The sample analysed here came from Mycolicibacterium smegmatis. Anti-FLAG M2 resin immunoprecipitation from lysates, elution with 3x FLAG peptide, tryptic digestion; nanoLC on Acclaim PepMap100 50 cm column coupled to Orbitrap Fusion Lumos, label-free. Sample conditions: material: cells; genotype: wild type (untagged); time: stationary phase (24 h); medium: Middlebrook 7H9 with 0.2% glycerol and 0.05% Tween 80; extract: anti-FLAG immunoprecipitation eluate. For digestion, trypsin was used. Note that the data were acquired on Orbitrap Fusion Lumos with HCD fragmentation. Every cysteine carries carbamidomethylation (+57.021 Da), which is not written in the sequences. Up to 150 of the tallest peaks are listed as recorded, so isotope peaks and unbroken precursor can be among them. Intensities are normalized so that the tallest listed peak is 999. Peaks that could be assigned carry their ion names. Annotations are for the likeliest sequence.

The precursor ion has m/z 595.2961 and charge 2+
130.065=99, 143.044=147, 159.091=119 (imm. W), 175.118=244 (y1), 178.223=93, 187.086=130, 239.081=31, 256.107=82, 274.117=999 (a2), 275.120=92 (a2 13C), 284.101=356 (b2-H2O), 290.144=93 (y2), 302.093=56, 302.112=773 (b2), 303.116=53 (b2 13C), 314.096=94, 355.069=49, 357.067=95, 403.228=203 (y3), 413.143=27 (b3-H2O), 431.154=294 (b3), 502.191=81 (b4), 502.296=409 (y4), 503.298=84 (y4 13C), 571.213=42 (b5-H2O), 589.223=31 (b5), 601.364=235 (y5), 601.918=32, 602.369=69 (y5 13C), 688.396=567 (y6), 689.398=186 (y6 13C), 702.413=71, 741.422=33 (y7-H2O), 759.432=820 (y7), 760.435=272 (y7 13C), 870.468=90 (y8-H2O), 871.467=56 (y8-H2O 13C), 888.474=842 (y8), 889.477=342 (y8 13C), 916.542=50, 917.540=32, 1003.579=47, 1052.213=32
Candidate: DWEASVVLDR
Confidence: 99%
Runners-up: none close
Modified residues: none | Molecular formula: C52H80N14O18 | Calculated monoisotopic mass: 1188.5775 Da | Precursor mass error: +0.1 ppm | Matched intensity: 87% | Bonds covered: 8 of 9 | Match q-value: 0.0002 | Precursor neutral mass: 1188.578 Da